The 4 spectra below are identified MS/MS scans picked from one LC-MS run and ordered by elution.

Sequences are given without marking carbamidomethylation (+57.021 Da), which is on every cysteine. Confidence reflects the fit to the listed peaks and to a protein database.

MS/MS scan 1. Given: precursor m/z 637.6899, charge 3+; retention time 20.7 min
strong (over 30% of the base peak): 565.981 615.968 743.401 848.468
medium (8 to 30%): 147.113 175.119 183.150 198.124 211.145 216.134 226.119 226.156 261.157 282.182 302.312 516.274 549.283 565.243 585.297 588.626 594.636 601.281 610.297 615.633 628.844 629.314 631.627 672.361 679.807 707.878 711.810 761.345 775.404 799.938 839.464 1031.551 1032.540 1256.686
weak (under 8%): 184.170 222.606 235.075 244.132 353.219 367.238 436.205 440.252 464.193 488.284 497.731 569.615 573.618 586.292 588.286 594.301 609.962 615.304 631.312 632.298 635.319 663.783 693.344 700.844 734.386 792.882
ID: SKPLAASPKPGALKESSDK - 99%
Calculated mass: 1910.0473 Da | Taxon: Mus musculus
Peaks accounted for: 147.113: y1 +K, 436.205: y4 +SSD, 565.243: y5 +E, 693.344: y6 +K, 1031.551: y10, 516.274: y10^2, 1256.686: y12 +PK, 628.844: y12^2, 672.361: y13^2 +S, 707.878: y14^2 +A, 743.401: y15^2 +A, 799.938: y16^2 +L, 848.468: y17^2 +P, 565.981: y17^3, 216.134: b2 +SK, 244.132: y2-H2O, 734.386: y15-H2O^2, 839.464: y17-H2O^2, 198.124: b2-H2O, 183.150: internal PL-CO, 211.145: internal PL, 226.119: internal PGA, 226.156: internal KP, 282.182: internal PLA, 353.219: internal PLAA, 440.252: internal PLAAS

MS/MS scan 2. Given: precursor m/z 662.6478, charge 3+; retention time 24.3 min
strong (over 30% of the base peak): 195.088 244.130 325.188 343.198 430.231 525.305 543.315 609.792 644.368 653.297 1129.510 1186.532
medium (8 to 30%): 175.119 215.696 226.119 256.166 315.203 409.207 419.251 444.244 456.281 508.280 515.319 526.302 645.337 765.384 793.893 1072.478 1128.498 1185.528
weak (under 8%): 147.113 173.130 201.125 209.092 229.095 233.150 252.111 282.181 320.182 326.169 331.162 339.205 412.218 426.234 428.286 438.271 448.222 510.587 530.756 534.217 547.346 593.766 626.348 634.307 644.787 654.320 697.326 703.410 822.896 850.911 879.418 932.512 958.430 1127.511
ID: GGGGGGGGPGGEQETQELASKR - 90%
Calculated mass: 1984.9199 Da | Taxon: Mus musculus
Peaks accounted for: 175.119: y1 +R, 703.410: y6, 932.512: y8 +TQ, 765.384: y14^2, 793.893: y15^2 +G, 850.911: y17^2 +GG, 879.418: y18^2 +G, 229.095: b4, 343.198: y6-H2O^2

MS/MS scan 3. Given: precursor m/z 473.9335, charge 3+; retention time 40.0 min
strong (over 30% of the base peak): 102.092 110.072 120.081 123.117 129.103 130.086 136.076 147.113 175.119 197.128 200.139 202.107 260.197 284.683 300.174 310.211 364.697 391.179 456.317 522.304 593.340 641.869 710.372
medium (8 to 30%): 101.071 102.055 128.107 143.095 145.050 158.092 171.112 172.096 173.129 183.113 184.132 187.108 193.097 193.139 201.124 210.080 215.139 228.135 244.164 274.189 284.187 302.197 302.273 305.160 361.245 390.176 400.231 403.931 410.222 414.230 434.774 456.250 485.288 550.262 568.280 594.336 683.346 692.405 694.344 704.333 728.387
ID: HGRYLTVATVFR - 90%
Calculated mass: 1418.7783 Da
Peaks accounted for: 175.119: y1 +R, 522.304: y4 +TVF, 593.340: y5 +A, 692.405: y6 +V, 641.869: y11^2, 728.387: b6, 364.697: b6^2, 414.230: b7^2 +V, 158.092: y1-NH3, 305.160: y2-NH3, 710.372: b6-H2O, 110.072: immonium H, 120.081: immonium F, 136.076: immonium Y

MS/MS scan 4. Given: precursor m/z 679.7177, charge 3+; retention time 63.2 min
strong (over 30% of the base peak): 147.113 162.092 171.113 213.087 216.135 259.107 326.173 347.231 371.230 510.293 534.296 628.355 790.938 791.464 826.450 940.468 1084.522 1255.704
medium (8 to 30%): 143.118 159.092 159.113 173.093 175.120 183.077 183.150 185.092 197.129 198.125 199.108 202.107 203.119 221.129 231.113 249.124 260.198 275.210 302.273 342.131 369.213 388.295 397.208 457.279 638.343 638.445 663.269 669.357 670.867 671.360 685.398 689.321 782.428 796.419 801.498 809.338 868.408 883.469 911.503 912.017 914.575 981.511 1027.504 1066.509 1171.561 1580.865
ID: SKGLAPDLPEDLYHLIKK - 99%
Calculated mass: 2036.1306 Da | Taxon: Mus musculus
Peaks accounted for: 147.113: y1 +K, 275.210: y2 +K, 388.295: y3 +I, 638.445: y5 +HL, 801.498: y6 +Y, 914.575: y7 +L, 1255.704: y10 +PED, 628.355: y10^2, 1580.865: y13 +PDL, 790.938: y13^2, 826.450: y14^2 +A, 911.503: y16^2 +GL, 216.135: b2 +SK, 457.279: b5 +GLA, 669.357: b7 +PD, 782.428: b8 +L, 198.125: b2-H2O, 199.108: b2-NH3, 369.213: b4-NH3, 326.173: b7-H2O^2, 342.131: internal PED, 397.208: internal LAPD

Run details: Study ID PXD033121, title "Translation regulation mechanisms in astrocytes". Sample from Mus musculus. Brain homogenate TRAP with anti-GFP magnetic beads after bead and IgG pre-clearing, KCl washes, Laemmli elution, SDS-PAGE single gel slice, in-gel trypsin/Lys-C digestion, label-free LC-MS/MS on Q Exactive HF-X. Digest: trypsin. MS/MS fragmentation: HCD.